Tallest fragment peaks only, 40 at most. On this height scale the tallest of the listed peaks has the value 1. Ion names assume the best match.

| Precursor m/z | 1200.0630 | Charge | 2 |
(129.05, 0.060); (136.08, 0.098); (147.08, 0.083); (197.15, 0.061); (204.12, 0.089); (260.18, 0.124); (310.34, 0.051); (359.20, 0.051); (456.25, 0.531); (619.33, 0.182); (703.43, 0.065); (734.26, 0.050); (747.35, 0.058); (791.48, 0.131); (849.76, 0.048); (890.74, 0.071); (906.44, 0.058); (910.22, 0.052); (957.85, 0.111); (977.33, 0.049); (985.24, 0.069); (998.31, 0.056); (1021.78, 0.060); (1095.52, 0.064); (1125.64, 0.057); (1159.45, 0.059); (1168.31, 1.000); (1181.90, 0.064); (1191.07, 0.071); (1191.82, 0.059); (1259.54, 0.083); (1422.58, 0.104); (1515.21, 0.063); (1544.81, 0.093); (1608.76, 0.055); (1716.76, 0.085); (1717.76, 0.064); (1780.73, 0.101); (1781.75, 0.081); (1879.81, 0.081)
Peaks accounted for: 147.08 (y1), 260.18 (y2), 359.20 (y3), 619.33 (y5), 734.26 (y6), 791.48 (y7), 906.44 (y8), 1259.54 (b10), 1422.58 (b11), 747.35 (b12^2+), 1608.76 (b13), 1780.73 (b15), 129.05 (y1-H2O), 456.25 (y4 or b4), 1191.07 (precursor-H2O^2+), 136.08 (Imm-Y), 1781.75 (b15 M+1)
Interpretation: IARDM[+15.9949]QYTTYYADGDYPVIK 0.99
PTMs: oxidation on M5
Chemical formula: C108H159N25O35S
Calculated mass: 2398.1151 Da
Backbone bonds with an ion: 9 of 19
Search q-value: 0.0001
Residues the ladder does not order: I1-Y10, Y16-P17

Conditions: The material is from Xenopus laevis. The study asks why the histone variant H3.3, and in particular its serine 31, is required for Xenopus gastrulation. Biotinylated H3.3 N-terminal tail peptides (wild type, S31A, phospho-mimic S31D) were used as baits in pull-downs from interphase or mitotic Xenopus egg extracts to identify proteins attracted or repelled by the S31 change. Enzymatic digestion was performed using trypsin. Mass spectrometer Orbitrap Fusion, fragmentation HCD. Expect fragment mass errors of up to 0.5 m/z.